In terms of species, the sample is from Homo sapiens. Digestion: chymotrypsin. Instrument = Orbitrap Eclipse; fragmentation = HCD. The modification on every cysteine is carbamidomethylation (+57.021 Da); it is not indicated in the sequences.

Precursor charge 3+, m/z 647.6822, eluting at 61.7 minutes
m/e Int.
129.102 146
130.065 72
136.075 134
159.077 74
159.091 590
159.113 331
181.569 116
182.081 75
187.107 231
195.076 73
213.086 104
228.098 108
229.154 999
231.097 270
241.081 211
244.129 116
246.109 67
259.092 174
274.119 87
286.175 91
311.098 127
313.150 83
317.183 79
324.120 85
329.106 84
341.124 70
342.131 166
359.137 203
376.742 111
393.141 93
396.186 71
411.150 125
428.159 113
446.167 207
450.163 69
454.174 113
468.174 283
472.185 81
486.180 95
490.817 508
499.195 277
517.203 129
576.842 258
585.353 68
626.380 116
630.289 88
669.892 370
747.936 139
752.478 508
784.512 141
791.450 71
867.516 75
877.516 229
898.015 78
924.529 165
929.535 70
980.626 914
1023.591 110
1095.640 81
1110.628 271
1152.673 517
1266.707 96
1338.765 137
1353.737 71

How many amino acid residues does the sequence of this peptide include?
19 residues.

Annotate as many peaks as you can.
229.15 [y2 +PL], 784.51 [y7], 980.63 [y9 +PV], 490.82 [y9++], 1152.67 [y11 +GD], 576.84 [y11++], 626.38 [y12++ +V], 1338.77 [y13 +S], 669.89 [y13++], 747.94 [y15++ +GV], 791.45 [y16++ +S], 259.09 [b2 +EE], 241.08 [b2-H2O], 342.13 [b3-H2O], 486.18 [b5-H2O], 231.10 [a2], 159.08 [int TG], 159.11 [int VS-CO], 187.11 [int VS], 213.09 [int DP], 228.10 [int TSG-H2O], 244.13 [int SGV], 246.11 [int TSG], 286.18 [int VSV]

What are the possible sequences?
EETSGVSVGDPVLRTGKPL (high, 99%)

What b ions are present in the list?
b2.

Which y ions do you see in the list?
y2, y7, y9, y11, y12, y13, y15 and y16.

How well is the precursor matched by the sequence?
The theoretical value, m/z 647.6811, yields a relative error of +1.7 ppm.

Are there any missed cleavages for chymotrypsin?
The chain stayed uncut after L13, which makes 1.